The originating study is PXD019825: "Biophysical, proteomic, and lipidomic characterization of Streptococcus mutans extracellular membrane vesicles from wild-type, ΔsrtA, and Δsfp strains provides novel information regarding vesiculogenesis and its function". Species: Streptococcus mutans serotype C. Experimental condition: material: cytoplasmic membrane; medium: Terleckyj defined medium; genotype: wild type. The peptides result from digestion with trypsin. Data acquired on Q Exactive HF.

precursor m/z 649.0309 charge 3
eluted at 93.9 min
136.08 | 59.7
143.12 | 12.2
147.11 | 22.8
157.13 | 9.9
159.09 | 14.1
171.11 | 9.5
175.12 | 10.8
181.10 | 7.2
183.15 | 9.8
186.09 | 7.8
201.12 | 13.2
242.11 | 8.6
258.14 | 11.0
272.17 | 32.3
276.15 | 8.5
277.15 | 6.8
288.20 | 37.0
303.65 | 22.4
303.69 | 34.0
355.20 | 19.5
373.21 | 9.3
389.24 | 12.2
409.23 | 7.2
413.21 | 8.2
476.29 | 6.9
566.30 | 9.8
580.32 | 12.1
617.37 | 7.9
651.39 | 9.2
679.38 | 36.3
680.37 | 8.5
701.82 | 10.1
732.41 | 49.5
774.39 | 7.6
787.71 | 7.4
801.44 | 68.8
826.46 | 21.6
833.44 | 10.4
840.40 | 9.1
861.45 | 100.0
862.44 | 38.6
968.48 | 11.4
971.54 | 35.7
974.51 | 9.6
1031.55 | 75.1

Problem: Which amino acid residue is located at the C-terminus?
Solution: Lysine, written K.

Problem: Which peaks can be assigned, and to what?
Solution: 147.11 [y_1]; 276.15 [y_2]; 389.24 [y_3]; 801.44 [y_7]; 971.54 [y_9]; 617.37 [b_5]; 732.41 [b_6]; 861.45 [b_7]; 974.51 [b_8]; 1031.55 [b_9]; 258.14 [y_2-H2O]; 826.46 [b_15-H2O(2+)]; 143.12 [internal-LG-CO]; 171.11 [internal-LG]; 186.09 [internal-GQ]; 413.21 [internal-LGQN]; 136.08 [Y immonium]

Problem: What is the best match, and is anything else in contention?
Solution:
  YRAIIDELGLGQNILEK | 0.99

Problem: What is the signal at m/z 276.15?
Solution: The identity of the m/z 276.15 peak is y_2: the last 2 residues (EK), charge 1+.